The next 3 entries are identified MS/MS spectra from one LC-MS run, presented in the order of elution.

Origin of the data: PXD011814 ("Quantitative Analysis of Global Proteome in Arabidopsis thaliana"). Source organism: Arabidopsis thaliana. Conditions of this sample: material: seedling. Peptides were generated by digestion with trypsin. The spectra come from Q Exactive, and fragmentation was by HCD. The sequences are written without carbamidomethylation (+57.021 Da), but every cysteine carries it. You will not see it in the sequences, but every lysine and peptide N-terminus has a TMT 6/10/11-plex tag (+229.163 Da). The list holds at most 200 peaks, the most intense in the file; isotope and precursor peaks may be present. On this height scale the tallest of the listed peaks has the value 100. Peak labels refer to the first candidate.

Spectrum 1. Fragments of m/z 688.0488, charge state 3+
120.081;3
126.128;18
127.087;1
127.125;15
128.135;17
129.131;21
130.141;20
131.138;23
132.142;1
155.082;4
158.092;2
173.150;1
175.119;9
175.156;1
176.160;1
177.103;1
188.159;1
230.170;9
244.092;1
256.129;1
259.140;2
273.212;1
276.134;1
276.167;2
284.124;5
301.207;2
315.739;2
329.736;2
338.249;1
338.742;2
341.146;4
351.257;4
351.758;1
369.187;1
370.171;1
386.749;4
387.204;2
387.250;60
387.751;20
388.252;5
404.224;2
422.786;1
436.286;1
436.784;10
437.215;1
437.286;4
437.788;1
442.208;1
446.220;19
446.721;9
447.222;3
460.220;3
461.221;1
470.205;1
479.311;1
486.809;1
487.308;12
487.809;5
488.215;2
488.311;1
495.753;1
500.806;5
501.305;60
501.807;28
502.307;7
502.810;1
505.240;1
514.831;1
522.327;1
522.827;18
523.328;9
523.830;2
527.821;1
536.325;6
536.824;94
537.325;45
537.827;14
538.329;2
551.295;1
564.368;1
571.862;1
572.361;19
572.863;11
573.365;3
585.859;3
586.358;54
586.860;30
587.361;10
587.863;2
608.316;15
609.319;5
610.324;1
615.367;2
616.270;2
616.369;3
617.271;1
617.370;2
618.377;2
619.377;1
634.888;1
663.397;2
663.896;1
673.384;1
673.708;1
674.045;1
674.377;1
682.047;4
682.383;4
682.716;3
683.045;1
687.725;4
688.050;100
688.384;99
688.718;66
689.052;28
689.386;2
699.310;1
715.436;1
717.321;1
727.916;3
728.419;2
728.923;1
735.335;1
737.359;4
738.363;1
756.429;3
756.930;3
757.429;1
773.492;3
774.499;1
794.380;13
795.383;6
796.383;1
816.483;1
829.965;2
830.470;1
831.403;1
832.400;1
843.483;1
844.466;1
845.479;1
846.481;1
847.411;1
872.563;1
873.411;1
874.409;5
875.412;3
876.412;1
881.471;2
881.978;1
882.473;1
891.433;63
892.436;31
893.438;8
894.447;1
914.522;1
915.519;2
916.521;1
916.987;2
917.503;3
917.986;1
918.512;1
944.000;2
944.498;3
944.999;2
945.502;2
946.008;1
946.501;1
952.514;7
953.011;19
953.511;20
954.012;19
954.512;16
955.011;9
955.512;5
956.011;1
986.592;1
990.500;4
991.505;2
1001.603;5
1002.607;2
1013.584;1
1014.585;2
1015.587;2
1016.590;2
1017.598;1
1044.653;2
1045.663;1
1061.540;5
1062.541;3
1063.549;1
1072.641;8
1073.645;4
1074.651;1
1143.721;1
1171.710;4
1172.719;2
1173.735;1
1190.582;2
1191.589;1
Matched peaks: imm(F) (120.081); reporter ion (126.128); PG-CO internal (127.087); reporter ion (127.125); reporter ion (128.135); reporter ion (129.131); reporter ion (130.141); reporter ion (131.138); reporter ion iso1 (132.142); PG internal (155.082); y1-NH3 (158.092); y1 (175.119); cleaved tag (230.170); GEG internal (244.092); y2-NH3 (259.140); a1 (273.212); FQ internal (276.134); y2 (276.167); PGE internal (284.124); b1 (301.207); b2^2 (329.736); PGEG internal (341.146); b3^2 (387.250); b3^2 iso1 (387.751); b3^2 iso2 (388.252); y3 (404.224); b4^2 (436.784); y8-H2O^2 (437.215); b4^2 iso1 (437.286); b4^2 iso2 (437.788); y8^2 (446.220); y8^2 iso1 (446.721); y8^2 iso2 (447.222); PGEGF internal (488.215); y9^2 (495.753); b5^2 (501.305); b5^2 iso1 (501.807); b5^2 iso2 (502.307); b5^2 iso3 (502.810); b6-H2O^2 (527.821); b6^2 (536.824); b6^2 iso1 (537.325); b6^2 iso2 (537.827); b6^2 iso3 (538.329); y4 (551.295); KDV internal (572.361); KDV internal iso1 (573.365); b7^2 (586.358); b7^2 iso1 (586.860); b7^2 iso2 (587.361); b7^2 iso3 (587.863); y5 (608.316); y5 iso1 (609.319); y5 iso2 (610.324); PGEGFQ internal (616.270); PGEGFQ internal iso1 (617.271); b8^2 (634.888); b9^2 (663.397); b9^2 iso1 (663.896); precursor-H2O^3 (682.047); precursor-H2O^3 iso1 (682.383); precursor-H2O^3 iso2 (682.716); precursor-H2O^3 iso3 (683.045); precursor^3 (688.050); precursor^3 iso1 (688.384); precursor^3 iso2 (688.718); precursor^3 iso3 (689.052); b10^2 (727.916); b10^2 iso1 (728.419); b10^2 iso2 (728.923); y6 (737.359); y6 iso1 (738.363); b11^2 (756.429); b11^2 iso1 (756.930); b11^2 iso2 (757.429); b3 (773.492); b3 iso1 (774.499); y7 (794.380); y7 iso1 (795.383); y7 iso2 (796.383); b12^2 (829.965); b12^2 iso1 (830.470); b4 (872.563); y8-NH3 (874.409); y8-NH3 iso1 (875.412); y8-NH3 iso2 (876.412); y14^2 (881.471); y14^2 iso1 (881.978); y14^2 iso2 (882.473); y8 (891.433); y8 iso1 (892.436); y8 iso2 (893.438); y8 iso3 (894.447); y9 (990.500); y9 iso1 (991.505); b5 (1001.603); b5 iso1 (1002.607); a6 (1044.653); a6 iso1 (1045.663); y10 (1061.540); y10 iso1 (1062.541); y10 iso2 (1063.549); b6 (1072.641); b6 iso1 (1073.645); b6 iso2 (1074.651); a7 (1143.721); b7 (1171.710); b7 iso1 (1172.719); y11 (1190.582); y11 iso1 (1191.589)
Top candidate: AKDVEAVPGEGFQTR (confidence 99%)
Modified residues: only the fixed ones | Precursor error: -0.7 ppm | Neutral mass: 2061.125 Da | Order taken from the database: none

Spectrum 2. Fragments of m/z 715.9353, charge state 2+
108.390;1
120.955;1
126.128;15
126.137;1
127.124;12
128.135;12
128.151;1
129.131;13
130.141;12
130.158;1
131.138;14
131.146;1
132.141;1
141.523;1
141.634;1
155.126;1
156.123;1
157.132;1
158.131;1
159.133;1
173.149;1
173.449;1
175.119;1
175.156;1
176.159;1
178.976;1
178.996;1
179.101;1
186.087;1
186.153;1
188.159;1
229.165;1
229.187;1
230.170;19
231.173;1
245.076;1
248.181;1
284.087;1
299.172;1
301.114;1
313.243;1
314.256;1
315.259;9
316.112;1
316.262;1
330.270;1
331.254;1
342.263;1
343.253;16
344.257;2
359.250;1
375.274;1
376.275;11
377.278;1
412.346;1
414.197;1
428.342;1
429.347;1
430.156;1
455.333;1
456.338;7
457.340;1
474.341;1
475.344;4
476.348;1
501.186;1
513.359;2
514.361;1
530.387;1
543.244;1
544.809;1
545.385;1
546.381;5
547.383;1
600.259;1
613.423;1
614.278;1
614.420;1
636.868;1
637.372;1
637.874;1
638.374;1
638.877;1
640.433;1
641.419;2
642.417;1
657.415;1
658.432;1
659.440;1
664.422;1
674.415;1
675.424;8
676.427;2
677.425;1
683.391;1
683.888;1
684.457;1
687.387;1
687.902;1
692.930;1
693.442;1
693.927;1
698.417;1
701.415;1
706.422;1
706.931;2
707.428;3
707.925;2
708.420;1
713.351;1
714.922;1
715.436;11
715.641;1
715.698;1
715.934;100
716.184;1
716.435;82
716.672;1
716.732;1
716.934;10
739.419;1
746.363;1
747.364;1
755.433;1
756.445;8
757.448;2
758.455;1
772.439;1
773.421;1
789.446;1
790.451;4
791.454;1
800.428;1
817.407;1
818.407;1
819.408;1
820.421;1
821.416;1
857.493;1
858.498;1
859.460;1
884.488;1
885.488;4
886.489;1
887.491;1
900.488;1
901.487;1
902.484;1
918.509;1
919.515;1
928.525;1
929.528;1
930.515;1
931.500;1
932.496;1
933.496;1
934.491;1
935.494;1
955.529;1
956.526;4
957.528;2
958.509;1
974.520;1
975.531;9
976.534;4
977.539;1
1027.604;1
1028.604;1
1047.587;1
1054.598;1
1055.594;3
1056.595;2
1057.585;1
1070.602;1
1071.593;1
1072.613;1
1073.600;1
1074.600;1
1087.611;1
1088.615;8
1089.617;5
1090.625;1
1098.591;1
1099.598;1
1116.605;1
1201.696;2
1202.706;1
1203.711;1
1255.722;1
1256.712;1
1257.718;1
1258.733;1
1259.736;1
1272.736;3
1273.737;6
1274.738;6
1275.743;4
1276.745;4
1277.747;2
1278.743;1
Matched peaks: reporter ion (126.128); reporter ion (127.124); reporter ion (128.135); reporter ion (129.131); reporter ion (130.141); reporter ion (131.138); reporter ion (131.146); reporter ion iso1 (132.141); GQ internal (186.087); cleaved tag (230.170); cleaved tag iso1 (231.173); DE internal (245.076); IGQ internal (299.172); GQD internal (301.114); a1 (315.259); DEA internal (316.112); a1 iso1 (316.262); b1 (343.253); b1 iso1 (344.257); y1-NH3 (359.250); y1 (376.275); y1 iso1 (377.278); IGQD internal (414.197); a2 (428.342); a2 iso1 (429.347); GQDE internal (430.156); b2 (456.338); b2 iso1 (457.340); y2 (475.344); y2 iso1 (476.348); b3 (513.359); b3 iso1 (514.361); y8^2 (544.809); y3 (546.381); y3 iso1 (547.383); a4 (613.423); b4 (641.419); b4 iso1 (642.417); y4-H2O (657.415); y4 (675.424); y4 iso1 (676.427); y4 iso2 (677.425); precursor-H2O^2 (706.931); precursor-NH3^2 (707.428); precursor-NH3^2 iso1 (707.925); precursor^2 (715.934); precursor^2 iso1 (716.435); precursor^2 iso2 (716.934); b5-NH3 (739.419); b5 (756.445); b5 iso1 (757.448); b5 iso2 (758.455); y5-H2O (772.439); y5-NH3 (773.421); y5 (790.451); y5 iso1 (791.454); a6 (857.493); a6 iso1 (858.498); b6 (885.488); b6 iso1 (886.489); b6 iso2 (887.491); y6-NH3 (901.487); y6-NH3 iso1 (902.484); y6 (918.509); y6 iso1 (919.515); a7 (928.525); a7 iso1 (929.528); b7 (956.526); b7 iso1 (957.528); y7-NH3 (958.509); y7 (975.531); y7 iso1 (976.534); y7 iso2 (977.539); a8 (1027.604); a8 iso1 (1028.604); b8 (1055.594); b8 iso1 (1056.595); y8-H2O (1070.602); y8-NH3 (1071.593); y8 (1088.615); y8 iso1 (1089.617); y8 iso2 (1090.625)
Top candidate: IIGQDEAVK (confidence 99%)
Modified residues: only the fixed ones | Precursor error: +1.0 ppm | Neutral mass: 1429.856 Da | Order taken from the database: none

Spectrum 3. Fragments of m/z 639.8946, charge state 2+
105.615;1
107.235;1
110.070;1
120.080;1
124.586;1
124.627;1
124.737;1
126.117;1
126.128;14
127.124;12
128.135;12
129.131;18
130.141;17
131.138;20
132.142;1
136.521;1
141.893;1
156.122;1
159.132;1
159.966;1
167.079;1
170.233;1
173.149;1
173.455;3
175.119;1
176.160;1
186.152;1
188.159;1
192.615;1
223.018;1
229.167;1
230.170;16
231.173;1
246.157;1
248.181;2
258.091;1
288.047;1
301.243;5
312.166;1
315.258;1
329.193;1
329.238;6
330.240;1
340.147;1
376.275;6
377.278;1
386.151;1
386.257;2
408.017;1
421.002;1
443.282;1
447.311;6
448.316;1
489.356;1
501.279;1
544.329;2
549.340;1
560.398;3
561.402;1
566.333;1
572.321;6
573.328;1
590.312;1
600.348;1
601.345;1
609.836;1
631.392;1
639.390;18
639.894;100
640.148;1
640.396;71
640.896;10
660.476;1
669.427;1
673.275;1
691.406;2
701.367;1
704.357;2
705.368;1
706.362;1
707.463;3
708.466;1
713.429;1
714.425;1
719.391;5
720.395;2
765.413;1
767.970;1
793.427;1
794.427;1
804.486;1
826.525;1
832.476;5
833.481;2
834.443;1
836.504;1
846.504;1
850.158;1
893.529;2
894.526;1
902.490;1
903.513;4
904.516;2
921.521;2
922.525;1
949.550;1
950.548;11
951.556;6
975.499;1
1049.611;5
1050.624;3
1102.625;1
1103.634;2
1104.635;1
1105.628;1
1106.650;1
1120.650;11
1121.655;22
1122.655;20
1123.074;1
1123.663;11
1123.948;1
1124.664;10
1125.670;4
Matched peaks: imm(F) (120.080); reporter ion (126.117); reporter ion (126.128); reporter ion (127.124); reporter ion (128.135); reporter ion (129.131); reporter ion (130.141); reporter ion (131.138); reporter ion iso1 (132.142); cleaved tag (230.170); cleaved tag iso1 (231.173); a1 (301.243); b1 (329.238); b1 iso1 (330.240); y1 (376.275); y1 iso1 (377.278); b2 (386.257); b3 (443.282); y2 (447.311); y2 iso1 (448.316); a4 (544.329); y3 (560.398); y3 iso1 (561.402); b4 (572.321); b4 iso1 (573.328); precursor^2 (639.894); precursor^2 iso1 (640.396); precursor^2 iso2 (640.896); y4 (707.463); y4 iso1 (708.466); b5 (719.391); b5 iso1 (720.395); b6 (832.476); b6 iso1 (833.481); y5 (836.504); y6 (893.529); y6 iso1 (894.526); b7 (903.513); b7 iso1 (904.516); y7 (950.548); y7 iso1 (951.556)
Top candidate: VGGEFLAK (confidence 99%)
Modified residues: only the fixed ones | Precursor error: -0.2 ppm | Neutral mass: 1277.775 Da | Order taken from the database: none